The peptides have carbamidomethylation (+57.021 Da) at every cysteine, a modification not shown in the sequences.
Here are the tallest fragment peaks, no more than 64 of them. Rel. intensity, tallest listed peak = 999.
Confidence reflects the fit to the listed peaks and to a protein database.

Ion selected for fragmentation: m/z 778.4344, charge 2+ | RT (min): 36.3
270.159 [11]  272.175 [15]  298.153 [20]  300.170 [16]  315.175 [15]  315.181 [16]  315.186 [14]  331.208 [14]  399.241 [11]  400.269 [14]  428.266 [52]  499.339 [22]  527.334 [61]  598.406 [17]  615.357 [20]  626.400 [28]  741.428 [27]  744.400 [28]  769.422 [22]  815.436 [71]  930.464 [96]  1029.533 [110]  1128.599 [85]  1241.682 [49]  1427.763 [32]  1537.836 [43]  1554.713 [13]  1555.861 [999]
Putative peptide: KWIVVDAENAVVGR
Reliability: secure
Molecular formula: C70H114N20O20; Monoisotopic mass: 1554.8518 Da; Backbone bonds with an ion: 9 of 13; Protein's organism: Caulobacter vibrioides; Precursor neutral mass: 1554.854 Da; Order not shown by the fragments: N9-V11, V12-R14
Labelled peaks: 1555.861 p, 1029.533 y10, 930.464 y9, 1128.599 y11, 815.436 y8, 527.334 b4, 428.266 b3, 1241.682 y12, 1427.763 y13, 626.400 b5, 744.400 y7, 741.428 b6, 769.422 p-H2O 2+, 499.339 a4, 615.357 y6, 298.153 b2-NH3, 598.406 a5, 315.181 b2, 331.208 y3, 400.269 a3, 399.241 int(WIV)

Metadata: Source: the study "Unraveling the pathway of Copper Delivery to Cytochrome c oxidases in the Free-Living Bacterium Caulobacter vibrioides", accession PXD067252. organism=Caulobacter vibrioides NA1000. The sample: strain: NA1000; material: whole cells. Peptides were produced with trypsin as the protease. Spectrometer: timsTOF Pro.